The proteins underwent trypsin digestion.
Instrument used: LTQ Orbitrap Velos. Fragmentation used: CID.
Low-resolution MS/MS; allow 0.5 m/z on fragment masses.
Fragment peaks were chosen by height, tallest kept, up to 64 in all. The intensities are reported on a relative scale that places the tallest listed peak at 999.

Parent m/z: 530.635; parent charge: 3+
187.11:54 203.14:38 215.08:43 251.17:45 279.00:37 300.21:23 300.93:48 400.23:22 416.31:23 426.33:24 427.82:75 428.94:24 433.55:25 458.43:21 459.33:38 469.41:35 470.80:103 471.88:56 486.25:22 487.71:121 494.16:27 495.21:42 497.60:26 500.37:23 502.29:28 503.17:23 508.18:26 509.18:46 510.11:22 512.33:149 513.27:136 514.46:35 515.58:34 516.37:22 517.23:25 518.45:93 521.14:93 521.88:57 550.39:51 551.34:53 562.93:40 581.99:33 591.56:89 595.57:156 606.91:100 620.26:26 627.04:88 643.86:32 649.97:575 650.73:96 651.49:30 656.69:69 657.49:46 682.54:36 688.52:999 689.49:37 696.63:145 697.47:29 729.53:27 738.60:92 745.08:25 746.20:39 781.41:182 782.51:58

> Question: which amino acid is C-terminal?
Arginine, R.

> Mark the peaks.
400.23 → y3 +PQR
606.91 → y10^2
688.52 → y11^2 +Y
215.08 → b2 +TL
187.11 → a2

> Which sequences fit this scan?
TLYILDETKIPQR - 98%

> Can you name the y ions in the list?
y3, y10 and y11.

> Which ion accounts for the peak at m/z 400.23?
m/z: 400.23 | Ion: y3 | Description: the last 3 residues (PQR), charge 1+

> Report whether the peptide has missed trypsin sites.
1 in total, after K9.

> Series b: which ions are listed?
b2.